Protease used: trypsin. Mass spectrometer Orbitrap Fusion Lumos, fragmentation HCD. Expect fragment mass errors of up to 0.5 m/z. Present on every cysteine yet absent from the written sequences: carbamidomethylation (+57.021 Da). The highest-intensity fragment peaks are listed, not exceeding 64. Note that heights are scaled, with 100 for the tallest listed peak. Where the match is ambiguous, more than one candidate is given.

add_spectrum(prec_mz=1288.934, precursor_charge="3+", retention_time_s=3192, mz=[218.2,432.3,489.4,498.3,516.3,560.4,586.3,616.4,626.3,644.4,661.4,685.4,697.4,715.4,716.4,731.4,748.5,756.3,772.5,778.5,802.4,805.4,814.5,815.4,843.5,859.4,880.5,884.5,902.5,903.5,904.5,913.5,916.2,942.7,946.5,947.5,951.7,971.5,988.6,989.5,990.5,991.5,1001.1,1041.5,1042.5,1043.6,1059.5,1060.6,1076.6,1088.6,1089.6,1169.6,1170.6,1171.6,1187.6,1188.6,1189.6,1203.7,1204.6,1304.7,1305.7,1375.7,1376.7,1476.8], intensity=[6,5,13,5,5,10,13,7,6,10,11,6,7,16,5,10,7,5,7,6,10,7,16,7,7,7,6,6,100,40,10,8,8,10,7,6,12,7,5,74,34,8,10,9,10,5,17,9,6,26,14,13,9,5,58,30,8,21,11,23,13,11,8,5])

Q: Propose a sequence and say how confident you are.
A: AKDATEDAGSLQPSTTEGAAVVECTATDVSPGSTAGDVAK
Certainty: 99%

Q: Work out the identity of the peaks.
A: y2 218.2 | y4 432.3 | y5 489.4 | y6 560.4 | b6 616.4 | y7-NH3 644.4 | y7 661.4 | b7 731.4 | y8 748.5 | b8 802.4 | y9 805.4 | b9 859.4 | b18^2 880.5 | y10-H2O 884.5 | y10 902.5 | y10+i 903.5 | b19^2 916.2 | b20-H2O^2 942.7 | b10 946.5 | b20^2 951.7 | y11-H2O 971.5 | y11 989.5 | y11+i 990.5 | b21^2 1001.1 | b11-H2O or b22-H2O^2 1041.5 | b11-NH3 1042.5 | b11-NH3+i 1043.6 | b11 1059.5 | b11+i 1060.6 | y12 1088.6 | y12+i 1089.6 | b12-H2O 1169.6 | b12 1187.6 | b12+i 1188.6 | y13 1203.7 | y13+i 1204.6 | y14 1304.7 | y14+i 1305.7 | y15 1375.7 | y15+i 1376.7 | y16 1476.8

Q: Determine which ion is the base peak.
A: The peak at m/z 902.5 is y10: the last 10 residues (PGSTAGDVAK), charge 1+.

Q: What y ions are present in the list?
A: y2, y4, y5, y6, y7, y8, y9, y10, y11, y12, y13, y14, y15 and y16.

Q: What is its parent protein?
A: C2 domain-containing protein (A0A913Y428), residues 61 to 100; the same sequence is also encoded elsewhere (other genes: 5).

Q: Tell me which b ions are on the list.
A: b6, b7, b8, b9, b10, b11, b12, b18, b19, b20 and b21.